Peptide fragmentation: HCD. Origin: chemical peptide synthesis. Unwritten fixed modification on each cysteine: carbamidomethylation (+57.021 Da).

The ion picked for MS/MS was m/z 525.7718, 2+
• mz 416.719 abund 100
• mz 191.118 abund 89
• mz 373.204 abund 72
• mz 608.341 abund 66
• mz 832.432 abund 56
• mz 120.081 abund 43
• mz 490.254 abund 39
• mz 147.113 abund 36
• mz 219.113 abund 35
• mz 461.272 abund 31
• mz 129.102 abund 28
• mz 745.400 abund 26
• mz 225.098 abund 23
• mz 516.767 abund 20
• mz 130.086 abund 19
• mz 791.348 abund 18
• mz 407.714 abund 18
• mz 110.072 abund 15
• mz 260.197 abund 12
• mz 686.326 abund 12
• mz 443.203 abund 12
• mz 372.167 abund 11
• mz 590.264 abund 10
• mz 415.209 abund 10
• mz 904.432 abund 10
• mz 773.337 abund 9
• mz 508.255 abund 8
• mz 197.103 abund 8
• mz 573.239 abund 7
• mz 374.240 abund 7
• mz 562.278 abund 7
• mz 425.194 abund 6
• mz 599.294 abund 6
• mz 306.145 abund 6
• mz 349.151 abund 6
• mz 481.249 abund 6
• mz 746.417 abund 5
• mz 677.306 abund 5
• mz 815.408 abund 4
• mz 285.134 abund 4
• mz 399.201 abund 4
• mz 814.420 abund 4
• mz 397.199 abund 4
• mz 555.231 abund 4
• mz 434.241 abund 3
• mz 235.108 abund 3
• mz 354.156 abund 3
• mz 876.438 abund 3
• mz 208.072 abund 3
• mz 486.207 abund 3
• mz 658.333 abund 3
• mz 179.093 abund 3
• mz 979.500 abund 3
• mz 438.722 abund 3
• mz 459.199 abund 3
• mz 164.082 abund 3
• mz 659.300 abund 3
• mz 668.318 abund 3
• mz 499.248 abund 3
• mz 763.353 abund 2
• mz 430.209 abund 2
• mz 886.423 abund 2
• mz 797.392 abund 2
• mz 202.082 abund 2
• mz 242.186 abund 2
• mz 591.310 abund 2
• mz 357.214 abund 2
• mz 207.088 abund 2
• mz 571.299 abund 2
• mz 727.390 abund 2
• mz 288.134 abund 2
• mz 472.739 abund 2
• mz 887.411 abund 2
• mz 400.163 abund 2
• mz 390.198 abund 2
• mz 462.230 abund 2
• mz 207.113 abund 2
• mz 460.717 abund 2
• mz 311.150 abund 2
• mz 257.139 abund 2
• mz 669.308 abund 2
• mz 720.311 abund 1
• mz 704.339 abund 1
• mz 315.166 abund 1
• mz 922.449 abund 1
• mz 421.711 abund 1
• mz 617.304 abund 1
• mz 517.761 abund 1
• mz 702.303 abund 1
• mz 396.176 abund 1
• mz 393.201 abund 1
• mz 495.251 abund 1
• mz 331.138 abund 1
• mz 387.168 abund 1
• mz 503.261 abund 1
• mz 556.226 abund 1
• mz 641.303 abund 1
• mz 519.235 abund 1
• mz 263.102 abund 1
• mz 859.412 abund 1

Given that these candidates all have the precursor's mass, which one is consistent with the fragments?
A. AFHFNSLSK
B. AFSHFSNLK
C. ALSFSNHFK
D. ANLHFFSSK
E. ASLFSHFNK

Pick B, AFSHFSNLK. Count the b and y ions that match: 7 for A, 18 for B, 5 for C, 4 for D and 5 for E.

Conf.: 0.99
Ions assigned: 110.072 (immonium H), 120.081 (immonium F), 129.102 (y1-H2O), 130.086 (y1-NH3), 147.113 (y1), 191.118 (a2), 197.103 (SH-CO internal), 202.082 (SN internal), 207.088 (SH-H2O internal), 207.113 (FS-CO internal), 219.113 (b2), 225.098 (SH internal), 235.108 (FS internal), 242.186 (y2-H2O), 257.139 (HF-CO internal), 260.197 (y2), 285.134 (HF internal), 288.134 (b3-H2O), 306.145 (b3), 315.166 (SNL internal), 331.138 (FSN-H2O internal), 349.151 (FSN internal), 354.156 (FSH-H2O internal), 357.214 (y3-NH3), 372.167 (FSH internal), 373.204 (y6++), 374.240 (y3), 387.168 (b7-H2O++), 396.176 (b7++), 407.714 (y7-H2O++), 415.209 (a4), 416.719 (y7++), 425.194 (b4-H2O), 443.203 (b4), 459.199 (SHFS internal), 461.272 (y4), 481.249 (y8-H2O++), 486.207 (HFSN internal), 490.254 (y8++), 516.767 (prec-H2O++), 519.235 (FSHF internal), 591.310 (y5-NH3), 608.341 (y5), 659.300 (b6-H2O), 677.306 (b6), 727.390 (y6-H2O), 745.400 (y6), 763.353 (a7), 773.337 (b7-H2O), 791.348 (b7), 814.420 (y7-H2O), 815.408 (y7-NH3), 832.432 (y7), 876.438 (a8), 886.423 (b8-H2O), 887.411 (b8-NH3), 904.432 (b8), 979.500 (y8)